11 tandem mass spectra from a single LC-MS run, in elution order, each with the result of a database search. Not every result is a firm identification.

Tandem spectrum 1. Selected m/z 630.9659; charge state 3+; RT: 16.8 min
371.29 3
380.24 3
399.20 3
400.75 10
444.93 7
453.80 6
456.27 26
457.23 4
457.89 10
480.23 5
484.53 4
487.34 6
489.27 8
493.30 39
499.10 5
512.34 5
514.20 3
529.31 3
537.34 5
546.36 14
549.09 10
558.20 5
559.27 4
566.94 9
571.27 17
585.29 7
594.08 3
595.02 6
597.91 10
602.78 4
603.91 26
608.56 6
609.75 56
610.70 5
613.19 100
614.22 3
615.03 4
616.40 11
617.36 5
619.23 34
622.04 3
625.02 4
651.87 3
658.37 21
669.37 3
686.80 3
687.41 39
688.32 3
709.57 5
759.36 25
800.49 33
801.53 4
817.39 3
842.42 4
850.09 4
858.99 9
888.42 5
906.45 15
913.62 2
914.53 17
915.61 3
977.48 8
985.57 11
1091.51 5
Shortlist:
1) (+229.16)-AADEALNAM(+15.99)TSN(+0.98)GSHR | 0.95
PTMs: a TMT 6/10/11-plex tag on the N-terminus, oxidation on M9 and deamidation on N12; Formula: C72[13C]4H124N23[15N]O30S; Mass error: +1.0 ppm; Order not fixed by the main ion series: A1-D3, S14-H15
What each peak is:
371.29 3 ?
380.24 3 y7++
399.20 3 y3
400.75 10 b6++
444.93 7 ?
453.80 6 y8++
456.27 26 y4
457.23 4 y4 isotope
457.89 10 b7++
480.23 5 ?
484.53 4 ?
487.34 6 b3
489.27 8 y9++
493.30 39 b8++
499.10 5 ?
512.34 5 ?
514.20 3 ?
529.31 3 ?
537.34 5 ?
546.36 14 y10++
549.09 10 ?
558.20 5 ?
559.27 4 ?
566.94 9 b9++
571.27 17 y5
585.29 7 ?
594.08 3 ?
595.02 6 ?
597.91 10 ?
602.78 4 y11++
603.91 26 ?
608.56 6 ?
609.75 56 ?
610.70 5 ?
613.19 100 ?
614.22 3 ?
615.03 4 ?
616.40 11 b4
617.36 5 ?
619.23 34 ?
622.04 3 ?
625.02 4 ?
651.87 3 ?
658.37 21 y6
669.37 3 b5-H2O
686.80 3 ?
687.41 39 b5
688.32 3 b5 isotope
709.57 5 ?
759.36 25 y7
800.49 33 b6
801.53 4 b6 isotope
817.39 3 ?
842.42 4 ?
850.09 4 ?
858.99 9 b15++
888.42 5 y8-H2O
906.45 15 y8
913.62 2 ?
914.53 17 b7
915.61 3 b7 isotope
977.48 8 y9
985.57 11 b8
1091.51 5 y10

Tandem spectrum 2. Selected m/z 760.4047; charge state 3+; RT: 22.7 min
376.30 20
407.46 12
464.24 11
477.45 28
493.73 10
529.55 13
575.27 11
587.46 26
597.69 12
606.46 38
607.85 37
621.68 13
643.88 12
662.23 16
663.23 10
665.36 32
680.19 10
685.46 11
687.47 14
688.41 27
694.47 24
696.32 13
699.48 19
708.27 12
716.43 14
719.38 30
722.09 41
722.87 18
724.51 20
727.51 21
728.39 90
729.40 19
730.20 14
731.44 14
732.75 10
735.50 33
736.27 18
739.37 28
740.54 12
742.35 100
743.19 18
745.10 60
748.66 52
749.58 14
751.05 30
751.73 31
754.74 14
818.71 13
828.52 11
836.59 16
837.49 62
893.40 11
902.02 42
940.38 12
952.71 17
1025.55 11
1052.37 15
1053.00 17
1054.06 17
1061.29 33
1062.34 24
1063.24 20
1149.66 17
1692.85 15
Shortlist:
1) (+229.16)-K(+229.16)PENSAES(+27.99)NTEETK(+229.16) | 0.60
2) (+229.16)-K(+229.16)PENS(+27.99)AESNTEETK(+229.16) | 0.30
The peaks do not settle the modification site.
What each peak is for the leading candidate:
376.30 20 y1
407.46 12 b3++
464.24 11 ?
477.45 28 y2
493.73 10 ?
529.55 13 ?
575.27 11 ?
587.46 26 b1
597.69 12 ?
606.46 38 y3
607.85 37 b7++
621.68 13 ?
643.88 12 ?
662.23 16 ?
663.23 10 ?
665.36 32 b8++
680.19 10 ?
685.46 11 ?
687.47 14 ?
688.41 27 ?
694.47 24 ?
696.32 13 ?
699.48 19 ?
708.27 12 ?
716.43 14 ?
719.38 30 ?
722.09 41 ?
722.87 18 ?
724.51 20 ?
727.51 21 ?
728.39 90 ?
729.40 19 ?
730.20 14 ?
731.44 14 ?
732.75 10 ?
735.50 33 y4
736.27 18 ?
739.37 28 ?
740.54 12 ?
742.35 100 ?
743.19 18 ?
745.10 60 ?
748.66 52 ?
749.58 14 ?
751.05 30 ?
751.73 31 ?
754.74 14 precursor-H2O+++
818.71 13 ?
828.52 11 b11-H2O++
836.59 16 y5
837.49 62 b11++
893.40 11 ?
902.02 42 b12++
940.38 12 ?
952.71 17 b13++
1025.55 11 ?
1052.37 15 ?
1053.00 17 ?
1054.06 17 ?
1061.29 33 ?
1062.34 24 ?
1063.24 20 ?
1149.66 17 ?
1692.85 15 y13

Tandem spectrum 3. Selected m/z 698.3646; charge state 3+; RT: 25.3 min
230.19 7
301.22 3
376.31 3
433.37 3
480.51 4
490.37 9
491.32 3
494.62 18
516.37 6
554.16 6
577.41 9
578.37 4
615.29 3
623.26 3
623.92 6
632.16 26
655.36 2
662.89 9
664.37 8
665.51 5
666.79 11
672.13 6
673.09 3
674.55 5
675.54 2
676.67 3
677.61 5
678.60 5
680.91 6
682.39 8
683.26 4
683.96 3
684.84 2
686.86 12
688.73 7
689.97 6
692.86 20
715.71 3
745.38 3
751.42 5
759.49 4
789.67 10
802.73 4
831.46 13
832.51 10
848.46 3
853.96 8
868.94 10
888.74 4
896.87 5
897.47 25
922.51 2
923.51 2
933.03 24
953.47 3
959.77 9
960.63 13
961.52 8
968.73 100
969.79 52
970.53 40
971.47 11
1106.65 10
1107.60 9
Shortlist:
1) (+229.16)-ASQWERPSGNSSSGGK(+229.16) | 0.99
PTMs: a TMT 6/10/11-plex tag on the N-terminus and a TMT 6/10/11-plex tag on K16; Formula: C82[13C]8H143N25[15N]2O30; Mass error: +0.8 ppm; Order not fixed by the main ion series: S2-Q3, W4-E5, P7-S8, G9-N10, G14-K16
What each peak is:
230.19 7 ?
301.22 3 b1
376.31 3 ?
433.37 3 ?
480.51 4 ?
490.37 9 y3
491.32 3 y3 isotope
494.62 18 b6++
516.37 6 b3
554.16 6 ?
577.41 9 y4
578.37 4 y4 isotope
615.29 3 ?
623.26 3 ?
623.92 6 ?
632.16 26 y11++
655.36 2 ?
662.89 9 b10-H2O++
664.37 8 y5
665.51 5 ?
666.79 11 ?
672.13 6 b10++
673.09 3 ?
674.55 5 ?
675.54 2 ?
676.67 3 ?
677.61 5 ?
678.60 5 ?
680.91 6 ?
682.39 8 ?
683.26 4 ?
683.96 3 ?
684.84 2 ?
686.86 12 ?
688.73 7 ?
689.97 6 ?
692.86 20 ?
715.71 3 ?
745.38 3 ?
751.42 5 y6
759.49 4 ?
789.67 10 y13++
802.73 4 ?
831.46 13 b5
832.51 10 ?
848.46 3 y7-NH3
853.96 8 ?
868.94 10 ?
888.74 4 ?
896.87 5 ?
897.47 25 ?
922.51 2 y8
923.51 2 ?
933.03 24 ?
953.47 3 ?
959.77 9 ?
960.63 13 ?
961.52 8 ?
968.73 100 ?
969.79 52 ?
970.53 40 b6-NH3
971.47 11 b6-NH3 isotope
1106.65 10 y10
1107.60 9 ?

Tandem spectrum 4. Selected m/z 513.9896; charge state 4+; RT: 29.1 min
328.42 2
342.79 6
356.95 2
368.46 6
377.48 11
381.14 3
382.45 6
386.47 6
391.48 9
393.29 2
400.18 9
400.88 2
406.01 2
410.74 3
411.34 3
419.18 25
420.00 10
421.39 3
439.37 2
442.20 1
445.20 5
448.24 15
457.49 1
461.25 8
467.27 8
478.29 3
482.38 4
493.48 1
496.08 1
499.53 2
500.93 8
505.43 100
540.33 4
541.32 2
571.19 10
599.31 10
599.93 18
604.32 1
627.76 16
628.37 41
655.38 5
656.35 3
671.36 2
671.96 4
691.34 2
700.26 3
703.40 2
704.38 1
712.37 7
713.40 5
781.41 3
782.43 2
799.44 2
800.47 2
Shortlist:
1) (+229.16)-YFDGSGGN(+0.98)NHAVEHYR | 0.50
2) (+229.16)-YFDGSGGNN(+0.98)HAVEHYR | 0.40
The peaks do not settle the modification site.
What each peak is for the leading candidate:
328.42 2 ?
342.79 6 ?
356.95 2 ?
368.46 6 ?
377.48 11 ?
381.14 3 ?
382.45 6 ?
386.47 6 ?
391.48 9 ?
393.29 2 b1
400.18 9 y10+++ or b5++
400.88 2 ?
406.01 2 ?
410.74 3 ?
411.34 3 ?
419.18 25 y11+++
420.00 10 ?
421.39 3 ?
439.37 2 ?
442.20 1 ?
445.20 5 ?
448.24 15 ?
457.49 1 ?
461.25 8 ?
467.27 8 ?
478.29 3 ?
482.38 4 ?
493.48 1 ?
496.08 1 ?
499.53 2 ?
500.93 8 ?
505.43 100 y14+++
540.33 4 b2
541.32 2 ?
571.19 10 y9++
599.31 10 y10++
599.93 18 ?
604.32 1 ?
627.76 16 y11++
628.37 41 ?
655.38 5 b3
656.35 3 ?
671.36 2 y12++
671.96 4 ?
691.34 2 ?
700.26 3 ?
703.40 2 ?
704.38 1 ?
712.37 7 b4
713.40 5 b4 isotope
781.41 3 ?
782.43 2 ?
799.44 2 b5
800.47 2 ?

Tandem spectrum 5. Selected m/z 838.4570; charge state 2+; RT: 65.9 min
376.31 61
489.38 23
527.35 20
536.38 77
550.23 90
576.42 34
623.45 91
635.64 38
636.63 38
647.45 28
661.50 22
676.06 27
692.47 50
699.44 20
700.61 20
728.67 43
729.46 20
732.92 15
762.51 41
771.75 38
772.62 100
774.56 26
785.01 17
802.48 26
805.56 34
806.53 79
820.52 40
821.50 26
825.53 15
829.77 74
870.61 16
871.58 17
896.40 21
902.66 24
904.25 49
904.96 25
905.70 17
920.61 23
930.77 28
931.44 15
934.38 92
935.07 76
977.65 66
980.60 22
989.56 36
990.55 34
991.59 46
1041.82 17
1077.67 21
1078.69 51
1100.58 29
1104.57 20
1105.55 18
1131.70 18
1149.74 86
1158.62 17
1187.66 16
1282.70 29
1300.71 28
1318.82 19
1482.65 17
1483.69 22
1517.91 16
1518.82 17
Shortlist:
1) DGQLIATGSADASIK(+229.16) | 0.99
PTMs: a TMT 6/10/11-plex tag on K15; Formula: C68[13C]4H123N18[15N]O26; Mass error: +0.2 ppm; Order not fixed by the main ion series: D1-I5, S9-A10
What each peak is:
376.31 61 y1
489.38 23 y2 or y8++
527.35 20 b5
536.38 77 ?
550.23 90 ?
576.42 34 y3
623.45 91 ?
635.64 38 ?
636.63 38 ?
647.45 28 y4
661.50 22 ?
676.06 27 ?
692.47 50 ?
699.44 20 b7
700.61 20 ?
728.67 43 ?
729.46 20 ?
732.92 15 ?
762.51 41 y5
771.75 38 ?
772.62 100 ?
774.56 26 ?
785.01 17 ?
802.48 26 ?
805.56 34 ?
806.53 79 ?
820.52 40 ?
821.50 26 ?
825.53 15 b9-H2O
829.77 74 precursor-H2O++
870.61 16 ?
871.58 17 ?
896.40 21 ?
902.66 24 y7-H2O
904.25 49 ?
904.96 25 ?
905.70 17 ?
920.61 23 y7
930.77 28 ?
931.44 15 ?
934.38 92 ?
935.07 76 ?
977.65 66 y8
980.60 22 ?
989.56 36 ?
990.55 34 ?
991.59 46 ?
1041.82 17 ?
1077.67 21 ?
1078.69 51 y9
1100.58 29 b12
1104.57 20 ?
1105.55 18 ?
1131.70 18 y10-H2O
1149.74 86 y10
1158.62 17 ?
1187.66 16 b13
1282.70 29 b14-H2O
1300.71 28 b14
1318.82 19 ?
1482.65 17 ?
1483.69 22 ?
1517.91 16 ?
1518.82 17 ?

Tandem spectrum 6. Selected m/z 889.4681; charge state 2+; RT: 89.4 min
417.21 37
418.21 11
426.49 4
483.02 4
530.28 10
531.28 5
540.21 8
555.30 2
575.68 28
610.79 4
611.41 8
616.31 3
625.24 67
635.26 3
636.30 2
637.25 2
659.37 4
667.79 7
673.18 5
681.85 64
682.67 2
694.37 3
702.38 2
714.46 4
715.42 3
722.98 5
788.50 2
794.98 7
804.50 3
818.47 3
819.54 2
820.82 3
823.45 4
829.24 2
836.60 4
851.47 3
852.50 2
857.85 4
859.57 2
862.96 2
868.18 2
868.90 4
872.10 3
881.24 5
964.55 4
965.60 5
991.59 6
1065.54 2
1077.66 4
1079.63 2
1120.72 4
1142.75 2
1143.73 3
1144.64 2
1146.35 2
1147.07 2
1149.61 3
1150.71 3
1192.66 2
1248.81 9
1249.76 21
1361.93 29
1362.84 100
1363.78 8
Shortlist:
1) (+229.16)-QAAVDHINAVIPEGD | 0.98
PTMs: a TMT 6/10/11-plex tag on the N-terminus; Formula: C74[13C]4H125N20[15N]O26; Mass error: +0.4 ppm; Order not fixed by the main ion series: Q1-D5, P12-D15
What each peak is:
417.21 37 y4
418.21 11 y4 isotope
426.49 4 ?
483.02 4 ?
530.28 10 y5
531.28 5 y5 isotope
540.21 8 b8++
555.30 2 ?
575.68 28 b9++
610.79 4 ?
611.41 8 y6-H2O
616.31 3 ?
625.24 67 b10++
635.26 3 ?
636.30 2 ?
637.25 2 ?
659.37 4 ?
667.79 7 ?
673.18 5 ?
681.85 64 b11++
682.67 2 ?
694.37 3 ?
702.38 2 ?
714.46 4 b5
715.42 3 ?
722.98 5 ?
788.50 2 ?
794.98 7 ?
804.50 3 ?
818.47 3 ?
819.54 2 ?
820.82 3 ?
823.45 4 a6
829.24 2 ?
836.60 4 ?
851.47 3 b6
852.50 2 ?
857.85 4 ?
859.57 2 ?
862.96 2 ?
868.18 2 ?
868.90 4 ?
872.10 3 ?
881.24 5 ?
964.55 4 b7
965.60 5 ?
991.59 6 ?
1065.54 2 ?
1077.66 4 ?
1079.63 2 ?
1120.72 4 ?
1142.75 2 ?
1143.73 3 ?
1144.64 2 ?
1146.35 2 ?
1147.07 2 ?
1149.61 3 b9
1150.71 3 ?
1192.66 2 ?
1248.81 9 b10
1249.76 21 ?
1361.93 29 b11
1362.84 100 ?
1363.78 8 ?

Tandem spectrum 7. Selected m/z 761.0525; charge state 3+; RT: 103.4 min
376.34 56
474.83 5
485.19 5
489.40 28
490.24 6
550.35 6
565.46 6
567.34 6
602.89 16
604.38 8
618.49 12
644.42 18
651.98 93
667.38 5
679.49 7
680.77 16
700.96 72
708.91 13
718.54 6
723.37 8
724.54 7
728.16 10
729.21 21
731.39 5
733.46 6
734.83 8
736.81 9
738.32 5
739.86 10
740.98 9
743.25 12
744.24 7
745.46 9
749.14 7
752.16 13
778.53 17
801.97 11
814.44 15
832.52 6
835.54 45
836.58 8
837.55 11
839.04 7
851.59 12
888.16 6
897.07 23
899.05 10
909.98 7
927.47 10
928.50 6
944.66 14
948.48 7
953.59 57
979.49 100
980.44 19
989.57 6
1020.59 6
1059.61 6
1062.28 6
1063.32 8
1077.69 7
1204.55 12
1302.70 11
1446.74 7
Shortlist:
1) (+229.16)-C(+57.02)TLC(+57.02)SQPGAT(+27.99)IGC(+57.02)EIK(+229.16) | 0.90
PTMs: a TMT 6/10/11-plex tag on the N-terminus, carbamidomethylation on C1, carbamidomethylation on C4, formylation on T10, carbamidomethylation on C13 and a TMT 6/10/11-plex tag on K16; Formula: C89[13C]8H163N23[15N]2O31S3; Mass error: +1.7 ppm; Order not fixed by the main ion series: C1-L3, C4-S5, P7-G8
What each peak is:
376.34 56 y1
474.83 5 y6++
485.19 5 ?
489.40 28 y2
490.24 6 y2 isotope
550.35 6 ?
565.46 6 ?
567.34 6 b8++
602.89 16 b9++
604.38 8 b3
618.49 12 y3
644.42 18 ?
651.98 93 y10++
667.38 5 b10++
679.49 7 ?
680.77 16 ?
700.96 72 ?
708.91 13 ?
718.54 6 ?
723.37 8 ?
724.54 7 ?
728.16 10 ?
729.21 21 ?
731.39 5 ?
733.46 6 ?
734.83 8 ?
736.81 9 ?
738.32 5 ?
739.86 10 ?
740.98 9 ?
743.25 12 ?
744.24 7 ?
745.46 9 ?
749.14 7 ?
752.16 13 ?
778.53 17 y4
801.97 11 ?
814.44 15 ?
832.52 6 b13++
835.54 45 y5
836.58 8 y5 isotope
837.55 11 ?
839.04 7 ?
851.59 12 b5
888.16 6 ?
897.07 23 b14++
899.05 10 ?
909.98 7 ?
927.47 10 ?
928.50 6 ?
944.66 14 b15-H2O++
948.48 7 y6
953.59 57 b15++
979.49 100 b6
980.44 19 b6 isotope
989.57 6 ?
1020.59 6 ?
1059.61 6 ?
1062.28 6 ?
1063.32 8 ?
1077.69 7 y7
1204.55 12 b9
1302.70 11 y10
1446.74 7 b11

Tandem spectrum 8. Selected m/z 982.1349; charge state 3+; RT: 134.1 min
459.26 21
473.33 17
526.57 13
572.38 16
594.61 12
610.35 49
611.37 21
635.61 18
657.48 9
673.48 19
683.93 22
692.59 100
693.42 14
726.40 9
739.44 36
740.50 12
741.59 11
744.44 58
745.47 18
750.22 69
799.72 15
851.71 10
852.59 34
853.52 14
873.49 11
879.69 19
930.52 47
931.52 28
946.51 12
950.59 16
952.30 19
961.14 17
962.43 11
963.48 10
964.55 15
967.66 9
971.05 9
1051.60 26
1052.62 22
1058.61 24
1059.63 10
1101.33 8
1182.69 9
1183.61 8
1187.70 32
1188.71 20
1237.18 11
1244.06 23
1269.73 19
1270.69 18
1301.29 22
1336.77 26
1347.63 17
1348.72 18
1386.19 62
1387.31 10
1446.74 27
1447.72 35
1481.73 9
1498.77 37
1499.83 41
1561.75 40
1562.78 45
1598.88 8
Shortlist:
1) (+229.16)-NDITAWQEC(+57.02)VN(+0.98)NSMAQLEHQAVR | 0.55
2) (+229.16)-NDITAWQEC(+57.02)VNNSMAQ(+0.98)LEHQAVR | 0.20
3) (+229.16)-NDITAWQEC(+57.02)VNN(+0.98)SMAQLEHQAVR | 0.15
The peaks do not settle the modification site.
What each peak is for the leading candidate:
459.26 21 b2
473.33 17 y4
526.57 13 y9++
572.38 16 b3
594.61 12 ?
610.35 49 y5
611.37 21 y5 isotope
635.61 18 y11++
657.48 9 ?
673.48 19 b4
683.93 22 ?
692.59 100 y12++
693.42 14 ?
726.40 9 b5-H2O
739.44 36 y6
740.50 12 y6 isotope
741.59 11 ?
744.44 58 b5
745.47 18 b5 isotope
750.22 69 y13++
799.72 15 y14++
851.71 10 ?
852.59 34 y7
853.52 14 y7 isotope
873.49 11 ?
879.69 19 y15++
930.52 47 b6
931.52 28 b6 isotope
946.51 12 ?
950.59 16 ?
952.30 19 ?
961.14 17 ?
962.43 11 ?
963.48 10 ?
964.55 15 ?
967.66 9 ?
971.05 9 ?
1051.60 26 y9
1052.62 22 y9 isotope
1058.61 24 b7
1059.63 10 b7 isotope
1101.33 8 y18++
1182.69 9 y10
1183.61 8 y10 isotope
1187.70 32 ?
1188.71 20 ?
1237.18 11 ?
1244.06 23 y21++
1269.73 19 y11
1270.69 18 y11 isotope
1301.29 22 y22++
1336.77 26 ?
1347.63 17 b9
1348.72 18 b9 isotope
1386.19 62 ?
1387.31 10 ?
1446.74 27 b10
1447.72 35 ?
1481.73 9 y13-NH3
1498.77 37 y13
1499.83 41 y13 isotope
1561.75 40 b11
1562.78 45 b11 isotope
1598.88 8 ?

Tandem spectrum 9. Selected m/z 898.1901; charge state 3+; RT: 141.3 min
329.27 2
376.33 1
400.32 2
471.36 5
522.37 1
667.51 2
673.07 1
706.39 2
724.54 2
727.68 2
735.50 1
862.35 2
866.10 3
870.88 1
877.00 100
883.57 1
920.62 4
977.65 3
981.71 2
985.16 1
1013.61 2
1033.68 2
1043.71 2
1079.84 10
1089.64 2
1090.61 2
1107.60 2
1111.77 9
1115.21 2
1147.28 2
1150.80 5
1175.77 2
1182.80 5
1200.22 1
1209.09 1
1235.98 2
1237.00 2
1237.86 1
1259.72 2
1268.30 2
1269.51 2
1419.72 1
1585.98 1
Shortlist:
1) (+229.16)-VAAPVGPVGPTPTVLPM(+15.99)GAPVPR(+14.02)PR | 0.35
What each peak is:
329.27 2 ?
376.33 1 ?
400.32 2 b2
471.36 5 b3
522.37 1 ?
667.51 2 b5
673.07 1 ?
706.39 2 ?
724.54 2 b6
727.68 2 ?
735.50 1 ?
862.35 2 ?
866.10 3 ?
870.88 1 ?
877.00 100 ?
883.57 1 ?
920.62 4 b8
977.65 3 b9
981.71 2 ?
985.16 1 ?
1013.61 2 ?
1033.68 2 ?
1043.71 2 ?
1079.84 10 ?
1089.64 2 ?
1090.61 2 ?
1107.60 2 ?
1111.77 9 y22++
1115.21 2 ?
1147.28 2 y23++
1150.80 5 ?
1175.77 2 b11
1182.80 5 y24++
1200.22 1 ?
1209.09 1 ?
1235.98 2 ?
1237.00 2 ?
1237.86 1 ?
1259.72 2 ?
1268.30 2 ?
1269.51 2 ?
1419.72 1 ?
1585.98 1 b15

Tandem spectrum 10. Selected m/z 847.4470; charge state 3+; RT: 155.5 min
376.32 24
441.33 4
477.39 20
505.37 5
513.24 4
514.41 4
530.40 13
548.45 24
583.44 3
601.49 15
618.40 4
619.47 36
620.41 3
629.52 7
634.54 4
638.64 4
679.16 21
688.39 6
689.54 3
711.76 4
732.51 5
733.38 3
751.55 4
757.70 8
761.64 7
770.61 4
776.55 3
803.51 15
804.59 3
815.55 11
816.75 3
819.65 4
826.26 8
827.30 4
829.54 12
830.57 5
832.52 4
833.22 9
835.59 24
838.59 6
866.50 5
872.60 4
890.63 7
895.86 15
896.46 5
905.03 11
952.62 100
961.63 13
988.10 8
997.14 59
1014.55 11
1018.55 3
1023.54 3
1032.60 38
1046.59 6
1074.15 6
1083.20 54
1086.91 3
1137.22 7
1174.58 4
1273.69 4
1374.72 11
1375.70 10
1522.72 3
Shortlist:
1) (+229.16)-DETGNNSVQ(+0.98)TVFQGTLAATK(+229.16) | 0.55
2) (+229.16)-DETGNN(+0.98)SVQTVFQGTLAATK(+229.16) | 0.15
3) (+229.16)-DETGN(+0.98)NSVQTVFQGTLAATK(+229.16) | 0.15
The peaks do not settle the modification site.
What each peak is for the leading candidate:
376.32 24 y1
441.33 4 ?
477.39 20 y2
505.37 5 ?
513.24 4 ?
514.41 4 ?
530.40 13 y3-H2O
548.45 24 y3
583.44 3 y9++
601.49 15 y4-H2O
618.40 4 ?
619.47 36 y4
620.41 3 y4 isotope
629.52 7 ?
634.54 4 ?
638.64 4 ?
679.16 21 ?
688.39 6 b11++
689.54 3 ?
711.76 4 ?
732.51 5 y5
733.38 3 ?
751.55 4 ?
757.70 8 ?
761.64 7 ?
770.61 4 ?
776.55 3 ?
803.51 15 ?
804.59 3 ?
815.55 11 y6-H2O
816.75 3 y6-H2O isotope
819.65 4 ?
826.26 8 b13++
827.30 4 ?
829.54 12 ?
830.57 5 ?
832.52 4 ?
833.22 9 ?
835.59 24 ?
838.59 6 ?
866.50 5 ?
872.60 4 y7-H2O
890.63 7 y7
895.86 15 b15-H2O++
896.46 5 ?
905.03 11 b15++
952.62 100 b16-H2O++
961.63 13 b16++
988.10 8 b17-H2O++
997.14 59 b17++
1014.55 11 ?
1018.55 3 ?
1023.54 3 b18-H2O++
1032.60 38 b18++
1046.59 6 b8
1074.15 6 b19-H2O++
1083.20 54 b19++
1086.91 3 ?
1137.22 7 ?
1174.58 4 ?
1273.69 4 ?
1374.72 11 ?
1375.70 10 ?
1522.72 3 b12

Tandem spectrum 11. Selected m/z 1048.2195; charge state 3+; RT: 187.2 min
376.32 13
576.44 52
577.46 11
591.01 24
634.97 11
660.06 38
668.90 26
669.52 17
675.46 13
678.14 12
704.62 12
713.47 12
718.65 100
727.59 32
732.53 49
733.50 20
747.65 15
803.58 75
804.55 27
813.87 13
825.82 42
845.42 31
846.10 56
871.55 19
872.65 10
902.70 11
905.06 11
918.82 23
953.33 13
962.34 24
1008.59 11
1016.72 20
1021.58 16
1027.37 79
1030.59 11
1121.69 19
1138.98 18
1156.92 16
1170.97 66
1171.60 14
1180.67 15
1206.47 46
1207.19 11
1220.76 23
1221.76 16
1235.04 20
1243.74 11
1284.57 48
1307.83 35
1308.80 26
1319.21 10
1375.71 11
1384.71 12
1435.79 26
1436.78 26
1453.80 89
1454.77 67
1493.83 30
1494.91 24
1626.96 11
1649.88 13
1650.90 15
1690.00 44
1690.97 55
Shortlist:
1) (+229.16)-GWVLGEHGDSSVPVWSGM(+15.99)NVAGVSLK(+229.16) | 0.99
PTMs: a TMT 6/10/11-plex tag on the N-terminus, oxidation on M18 and a TMT 6/10/11-plex tag on K26; Formula: C135[13C]8H222N34[15N]2O41S; Mass error: +1.4 ppm; Order not fixed by the main ion series: G1-E6, G8-D9, P13-V14, G17-M18, S24-L25
What each peak is:
376.32 13 y1
576.44 52 y3
577.46 11 y3 isotope
591.01 24 b9++
634.97 11 ?
660.06 38 ?
668.90 26 ?
669.52 17 ?
675.46 13 y4
678.14 12 b11++
704.62 12 ?
713.47 12 ?
718.65 100 ?
727.59 32 b12++
732.53 49 y5
733.50 20 y5 isotope
747.65 15 y12++
803.58 75 y6
804.55 27 y6 isotope
813.87 13 ?
825.82 42 b14++
845.42 31 y14++
846.10 56 ?
871.55 19 b6
872.65 10 b6 isotope
902.70 11 y7
905.06 11 ?
918.82 23 b15++
953.33 13 ?
962.34 24 b16++
1008.59 11 b7
1016.72 20 y8
1021.58 16 ?
1027.37 79 ?
1030.59 11 y18-H2O++
1121.69 19 ?
1138.98 18 ?
1156.92 16 ?
1170.97 66 b20++
1171.60 14 ?
1180.67 15 b9
1206.47 46 b21++
1207.19 11 ?
1220.76 23 y10
1221.76 16 y10 isotope
1235.04 20 b22++
1243.74 11 ?
1284.57 48 b23++
1307.83 35 y11
1308.80 26 y11 isotope
1319.21 10 ?
1375.71 11 ?
1384.71 12 ?
1435.79 26 b12-H2O
1436.78 26 b12-H2O isotope
1453.80 89 b12
1454.77 67 b12 isotope
1493.83 30 y12
1494.91 24 y12 isotope
1626.96 11 ?
1649.88 13 b14
1650.90 15 b14 isotope
1690.00 44 y14
1690.97 55 y14 isotope

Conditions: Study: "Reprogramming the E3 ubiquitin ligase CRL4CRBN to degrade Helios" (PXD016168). Sample from Homo sapiens. The digestion used trypsin. Which instrument and fragmentation? Orbitrap Fusion Lumos and CID. The fragment scans are low resolution (about ±0.5 m/z).